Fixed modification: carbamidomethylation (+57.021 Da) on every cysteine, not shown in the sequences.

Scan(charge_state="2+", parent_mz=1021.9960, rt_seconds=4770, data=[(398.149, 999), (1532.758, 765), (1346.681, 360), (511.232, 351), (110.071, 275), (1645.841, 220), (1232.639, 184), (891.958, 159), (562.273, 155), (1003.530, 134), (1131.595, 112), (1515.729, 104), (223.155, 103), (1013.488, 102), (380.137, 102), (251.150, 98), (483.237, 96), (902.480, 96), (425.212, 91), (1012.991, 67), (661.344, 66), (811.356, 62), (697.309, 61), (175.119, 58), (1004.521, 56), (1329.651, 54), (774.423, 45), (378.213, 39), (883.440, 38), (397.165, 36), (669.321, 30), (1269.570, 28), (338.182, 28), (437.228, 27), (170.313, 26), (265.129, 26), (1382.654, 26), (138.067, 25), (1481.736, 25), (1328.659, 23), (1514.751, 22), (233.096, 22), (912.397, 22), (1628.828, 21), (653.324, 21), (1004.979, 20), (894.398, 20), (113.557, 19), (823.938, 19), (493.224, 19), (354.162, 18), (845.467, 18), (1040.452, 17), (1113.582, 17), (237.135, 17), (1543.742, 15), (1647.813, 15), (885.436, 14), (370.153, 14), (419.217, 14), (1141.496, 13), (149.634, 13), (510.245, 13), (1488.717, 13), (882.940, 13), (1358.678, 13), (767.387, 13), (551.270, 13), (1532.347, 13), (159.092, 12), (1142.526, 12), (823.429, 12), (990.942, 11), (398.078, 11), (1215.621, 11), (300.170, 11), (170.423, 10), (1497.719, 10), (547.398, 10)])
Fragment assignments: none made
Candidate: no reliable match

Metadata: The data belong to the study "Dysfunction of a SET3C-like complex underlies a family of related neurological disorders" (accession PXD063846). The sample was prepared from Mus musculus. Digest: trypsin. Fragmentation method: HCD.